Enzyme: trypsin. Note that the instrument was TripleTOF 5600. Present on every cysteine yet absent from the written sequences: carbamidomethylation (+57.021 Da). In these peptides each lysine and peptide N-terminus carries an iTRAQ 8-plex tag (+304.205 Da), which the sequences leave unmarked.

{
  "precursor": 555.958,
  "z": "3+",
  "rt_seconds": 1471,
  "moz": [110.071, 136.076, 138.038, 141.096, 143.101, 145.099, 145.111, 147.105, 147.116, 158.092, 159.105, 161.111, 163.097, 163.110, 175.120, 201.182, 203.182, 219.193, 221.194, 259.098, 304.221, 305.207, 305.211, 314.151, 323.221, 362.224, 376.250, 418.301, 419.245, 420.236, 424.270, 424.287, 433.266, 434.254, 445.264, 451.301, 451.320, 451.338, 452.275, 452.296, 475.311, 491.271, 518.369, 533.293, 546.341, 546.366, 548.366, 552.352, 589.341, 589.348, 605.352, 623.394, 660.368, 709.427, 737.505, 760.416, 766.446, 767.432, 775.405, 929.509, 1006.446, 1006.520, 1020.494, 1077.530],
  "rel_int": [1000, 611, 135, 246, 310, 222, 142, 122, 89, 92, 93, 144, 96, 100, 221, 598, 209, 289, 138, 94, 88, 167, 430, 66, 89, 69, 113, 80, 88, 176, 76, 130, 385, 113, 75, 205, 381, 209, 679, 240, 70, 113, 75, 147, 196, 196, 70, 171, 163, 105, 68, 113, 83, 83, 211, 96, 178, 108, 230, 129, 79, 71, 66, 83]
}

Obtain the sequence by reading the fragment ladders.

The 3+ precursor ion, m/z 555.958, has neutral mass 1664.852 Da.

Start at 19.018 (water plus a proton) and follow the y series from the C-terminus:
y1 175.120: +156.102 = R
y3 419.245: +244.125 = tentatively F + P, or L/I + M, order unknown
y4 533.293: +114.048 = N
y6 760.416: +227.123 = tentatively A + R, or L/I + N, or Q + V, order unknown
y? 1077.530: +317.114 = tentatively M + W, order unknown
Going from the last y ion to the whole peptide (MH+): 588.33 = tentatively F + H, after taking off the terminal +304.21, order unknown

With a proton (1.007) as the starting point, the b ladder from the N-terminus reads:
b1 452.275: +451.268 = F with the terminal +304.21
b2 589.341: +137.066 = H
b3 660.368: +71.027 = A
b4 775.405: +115.037 = D
b6 1020.494: +245.089 = tentatively M + N, order unknown

Across the two ladders, b 775.405 to the complement of y 760.416: 131.05 = M
Across the two ladders, b 1020.494 to the complement of y 760.416: 114.04 = N
Across the two ladders, b 1020.494 to the complement of y 533.293: 113.08 = L/I

Reading, N- to C-terminus: FHADMNLN[244.125]R (unresolved stretches are given as masses). Mass does not tell L from I, so L stands for either.

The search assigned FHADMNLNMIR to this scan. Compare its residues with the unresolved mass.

244.125: MI, 244.125 by calculation
The whole peptide comes to 1664.843 Da, against 1664.852 measured.

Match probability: 0.99
Peaks accounted for: 175.120 y1 +R | 419.245 y3 +MI | 533.293 y4 +N | 760.416 y6 +NL | 1077.530 y9 +ADM | 452.275 b1 +F | 589.341 b2 +H | 660.368 b3 +A | 775.405 b4 +D | 1020.494 b6 +MN | 158.092 y1-17 | 424.287 a1 | 110.071 Imm-H | 305.211 cleaved tag